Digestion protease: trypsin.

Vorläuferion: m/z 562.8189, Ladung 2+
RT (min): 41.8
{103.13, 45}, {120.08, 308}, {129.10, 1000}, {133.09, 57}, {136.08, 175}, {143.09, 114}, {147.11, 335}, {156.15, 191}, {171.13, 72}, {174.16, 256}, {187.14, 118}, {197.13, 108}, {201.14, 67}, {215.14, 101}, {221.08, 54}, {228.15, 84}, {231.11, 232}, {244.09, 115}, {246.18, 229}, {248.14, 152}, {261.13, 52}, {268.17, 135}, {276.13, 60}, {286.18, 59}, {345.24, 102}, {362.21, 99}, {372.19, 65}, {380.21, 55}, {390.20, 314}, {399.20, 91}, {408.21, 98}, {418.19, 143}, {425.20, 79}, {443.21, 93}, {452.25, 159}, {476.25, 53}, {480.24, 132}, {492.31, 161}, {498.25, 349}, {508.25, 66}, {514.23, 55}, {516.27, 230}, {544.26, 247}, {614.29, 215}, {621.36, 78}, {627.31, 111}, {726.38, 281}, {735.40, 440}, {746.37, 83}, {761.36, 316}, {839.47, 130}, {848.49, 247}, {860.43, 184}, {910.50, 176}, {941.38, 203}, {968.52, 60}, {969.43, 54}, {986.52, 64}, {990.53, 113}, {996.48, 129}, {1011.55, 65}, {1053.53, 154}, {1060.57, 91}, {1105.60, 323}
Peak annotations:
129.10,y1-H2O
147.11,y1
187.14,a2
197.13,b2-H2O
215.14,b2
268.17,b3-H2O
286.18,b3
399.20,y3
514.23,y4
627.31,y5
726.38,y6
839.47,y7
910.50,y8
1011.55,y9
Ranked matches: {"LTAIVIDHDK": "99%"}
Formula: C50H85N13O16 | Mass error: -0.4 ppm | Share of listed intensity explained: 27% | Bonds covered: 8 of 9 | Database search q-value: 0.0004 | Cleavage: one end was not made by the enzyme